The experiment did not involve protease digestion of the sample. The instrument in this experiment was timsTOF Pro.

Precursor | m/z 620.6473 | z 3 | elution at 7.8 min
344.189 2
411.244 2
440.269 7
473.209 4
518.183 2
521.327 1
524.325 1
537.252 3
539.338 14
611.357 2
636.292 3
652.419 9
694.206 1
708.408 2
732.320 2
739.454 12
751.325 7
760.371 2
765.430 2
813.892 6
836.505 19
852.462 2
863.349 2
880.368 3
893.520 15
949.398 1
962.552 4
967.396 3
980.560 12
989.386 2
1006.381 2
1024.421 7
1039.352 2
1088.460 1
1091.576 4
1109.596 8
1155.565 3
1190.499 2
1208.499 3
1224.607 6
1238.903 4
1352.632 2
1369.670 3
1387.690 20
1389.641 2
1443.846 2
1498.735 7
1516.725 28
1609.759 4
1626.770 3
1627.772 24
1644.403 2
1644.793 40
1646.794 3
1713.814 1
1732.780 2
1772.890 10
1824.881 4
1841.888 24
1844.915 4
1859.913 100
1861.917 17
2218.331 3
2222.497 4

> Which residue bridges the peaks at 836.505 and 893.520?
gap=57.015; residue=glycine (G); residue mass=57.021

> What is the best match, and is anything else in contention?
SKQEYDESGPSIVHRK
Confidence: 99%

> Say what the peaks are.
b3	344.189
y3	440.269
y4-H2O	521.327
y4	539.338
b5	636.292
y5	652.419
y6	739.454
b6	751.325
y14-H2O++	813.892
y7	836.505
b7-NH3	863.349
b7	880.368
y8	893.520
b8-H2O	949.398
y9-H2O	962.552
b8	967.396
y9	980.560
b9	1024.421
y10-H2O	1091.576
y10	1109.596
b11-H2O	1190.499
b11	1208.499
y11	1224.607
y12-H2O	1369.670
y12	1387.690
y13-H2O	1498.735
y13	1516.725
y14-H2O	1626.770
y14-NH3	1627.772
y14	1644.793
b15	1713.814
y15	1772.890
p	1859.913